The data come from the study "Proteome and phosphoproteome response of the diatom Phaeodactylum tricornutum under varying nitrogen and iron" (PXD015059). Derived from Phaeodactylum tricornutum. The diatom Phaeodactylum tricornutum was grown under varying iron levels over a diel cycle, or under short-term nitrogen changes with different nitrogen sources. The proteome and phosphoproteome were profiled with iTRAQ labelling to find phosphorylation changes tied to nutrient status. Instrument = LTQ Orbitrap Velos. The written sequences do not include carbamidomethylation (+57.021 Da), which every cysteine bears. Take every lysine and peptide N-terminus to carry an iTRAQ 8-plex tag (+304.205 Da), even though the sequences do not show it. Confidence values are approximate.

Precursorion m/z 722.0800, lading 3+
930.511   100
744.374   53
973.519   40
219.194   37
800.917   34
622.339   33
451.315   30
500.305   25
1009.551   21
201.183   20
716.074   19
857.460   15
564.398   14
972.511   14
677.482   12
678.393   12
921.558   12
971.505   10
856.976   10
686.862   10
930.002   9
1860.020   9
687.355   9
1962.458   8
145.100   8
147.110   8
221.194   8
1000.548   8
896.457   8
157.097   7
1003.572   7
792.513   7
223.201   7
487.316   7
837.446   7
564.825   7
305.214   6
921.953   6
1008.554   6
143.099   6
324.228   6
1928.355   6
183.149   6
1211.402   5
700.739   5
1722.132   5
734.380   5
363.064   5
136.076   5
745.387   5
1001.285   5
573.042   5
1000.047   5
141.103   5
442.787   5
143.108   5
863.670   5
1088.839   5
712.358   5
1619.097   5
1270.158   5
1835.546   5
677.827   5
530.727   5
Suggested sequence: FKDEDEDLIK
Match probability: 0.99
PTMs: only the fixed ones
Elemental formula: C76[13C]21H158N21[15N]3O30
Calculated mass: 2163.2191 Da
Intensity explained: 38%
Backbone bonds with an ion: 9 of 9
Precursor neutral mass: 2163.218 Da
Order taken from the database: none
Annotated peaks:
930.511   100 ?
744.374   53 b(7)^2
973.519   40 ?
219.194   37 ?
800.917   34 b(8)^2
622.339   33 b(5)^2
451.315   30 y(1)
500.305   25 b(3)^2
1009.551   21 ?
201.183   20 ?
716.074   19 parent-18^3
857.460   15 b(9)^2
564.398   14 y(2)
972.511   14 ?
677.482   12 y(3)
678.393   12 ?
921.558   12 y(5)
971.505   10 ?
856.976   10 y(9)^2
686.862   10 b(6)^2
930.002   9 ?
1860.020   9 ?
687.355   9 b(6)^2 13C
1962.458   8 ?
145.100   8 ?
147.110   8 ?
221.194   8 ?
1000.548   8 ?
896.457   8 ?
157.097   7 ?
1003.572   7 ?
792.513   7 y(4)
223.201   7 ?
487.316   7 ?
837.446   7 ?
564.825   7 b(4)^2
305.214   6 tag ion
921.953   6 ?
1008.554   6 ?
143.099   6 ?
324.228   6 ?
1928.355   6 ?
183.149   6 ?
1211.402   5 ?
700.739   5 ?
1722.132   5 ?
734.380   5 ?
363.064   5 ?
136.076   5 ?
745.387   5 ?
1001.285   5 ?
573.042   5 ?
1000.047   5 ?
141.103   5 ?
442.787   5 b(2)^2
143.108   5 ?
863.670   5 ?
1088.839   5 ?
712.358   5 ?
1619.097   5 ?
1270.158   5 ?
1835.546   5 ?
677.827   5 ?
530.727   5 ?